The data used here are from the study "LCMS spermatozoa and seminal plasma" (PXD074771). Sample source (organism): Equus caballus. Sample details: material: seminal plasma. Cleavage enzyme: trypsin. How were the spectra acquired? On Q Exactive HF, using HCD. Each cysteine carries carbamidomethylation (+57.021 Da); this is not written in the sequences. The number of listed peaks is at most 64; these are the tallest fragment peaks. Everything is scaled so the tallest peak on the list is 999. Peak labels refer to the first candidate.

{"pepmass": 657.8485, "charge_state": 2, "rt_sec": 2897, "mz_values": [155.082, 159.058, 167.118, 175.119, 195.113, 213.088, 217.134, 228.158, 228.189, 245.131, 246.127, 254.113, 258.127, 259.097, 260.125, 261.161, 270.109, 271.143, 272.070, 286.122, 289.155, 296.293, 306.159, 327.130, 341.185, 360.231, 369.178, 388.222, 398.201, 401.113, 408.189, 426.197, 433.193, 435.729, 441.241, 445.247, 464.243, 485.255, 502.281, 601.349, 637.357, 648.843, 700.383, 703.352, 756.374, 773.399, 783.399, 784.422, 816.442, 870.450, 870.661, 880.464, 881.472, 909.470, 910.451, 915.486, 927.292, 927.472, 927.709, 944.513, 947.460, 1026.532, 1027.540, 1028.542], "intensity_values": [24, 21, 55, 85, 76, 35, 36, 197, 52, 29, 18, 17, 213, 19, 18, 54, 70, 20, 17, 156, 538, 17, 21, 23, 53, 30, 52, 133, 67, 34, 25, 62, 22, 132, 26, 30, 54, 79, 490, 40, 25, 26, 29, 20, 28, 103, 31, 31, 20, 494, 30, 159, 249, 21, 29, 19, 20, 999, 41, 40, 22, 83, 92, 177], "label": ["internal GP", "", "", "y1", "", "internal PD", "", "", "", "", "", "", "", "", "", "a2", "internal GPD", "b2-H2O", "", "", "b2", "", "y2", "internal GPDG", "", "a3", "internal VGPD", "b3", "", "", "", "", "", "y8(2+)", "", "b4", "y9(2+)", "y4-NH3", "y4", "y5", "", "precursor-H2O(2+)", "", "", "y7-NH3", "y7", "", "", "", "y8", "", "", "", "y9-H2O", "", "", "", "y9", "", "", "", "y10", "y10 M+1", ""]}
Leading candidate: (+27.99)-FLVGPDGVPVMR (80%)
Precursor neutral mass: 1313.682 Da